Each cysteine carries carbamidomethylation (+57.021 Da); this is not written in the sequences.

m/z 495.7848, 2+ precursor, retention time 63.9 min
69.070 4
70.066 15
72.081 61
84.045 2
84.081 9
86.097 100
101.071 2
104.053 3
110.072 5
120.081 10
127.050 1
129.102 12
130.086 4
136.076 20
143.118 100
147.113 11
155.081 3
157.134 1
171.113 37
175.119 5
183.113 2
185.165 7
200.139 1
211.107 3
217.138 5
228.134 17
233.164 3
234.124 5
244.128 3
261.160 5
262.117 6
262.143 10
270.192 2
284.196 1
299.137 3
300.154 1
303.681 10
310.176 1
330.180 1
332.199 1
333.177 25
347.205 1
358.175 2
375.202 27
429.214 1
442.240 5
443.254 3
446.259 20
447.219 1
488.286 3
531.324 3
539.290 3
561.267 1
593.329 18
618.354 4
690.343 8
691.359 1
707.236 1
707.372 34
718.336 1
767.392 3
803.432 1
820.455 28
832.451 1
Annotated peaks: 147.113 is y1+; 333.177 is y3+; 446.259 is y4+; 593.329 is y5+; 707.372 is y6+; 820.455 is y7+; 171.113 is b2+; 284.196 is b3+; 129.102 is y1-H2O+; 130.086 is y1-NH3+; 244.128 is y2-H2O+; 690.343 is y6-NH3+; 803.432 is y7-NH3+; 143.118 is a2+; 200.139 is int. IN-CO; 228.134 is int. IN; 233.164 is int. FL-CO; 234.124 is int. NF-CO; 261.160 is int. FL; 262.117 is int. NF; 300.154 is int. LAD; 332.199 is int. FLA; 375.202 is int. INF; 488.286 is int. INFL; 72.081 is imm V; 84.081 is imm K-NH3; 86.097 is imm L/I; 120.081 is imm F
Leading candidate: AVINFLADK 0.99
PTMs: none
Molecular formula: C46H75N11O13
Mass error: +0.5 ppm
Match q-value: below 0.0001
Protein: 4-alpha-glucanotransferase (malQ, A0AAX1K2T7)
Measured neutral mass: 989.555 Da

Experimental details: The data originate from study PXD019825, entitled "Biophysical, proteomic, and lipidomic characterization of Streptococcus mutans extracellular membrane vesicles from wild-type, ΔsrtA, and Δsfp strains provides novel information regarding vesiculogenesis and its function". In terms of species, the sample is from Streptococcus mutans serotype C. Recorded for this sample: material: cytoplasmic membrane; medium: Terleckyj defined medium; genotype: wild type. Protein digestion was performed with trypsin. MS used: Q Exactive HF.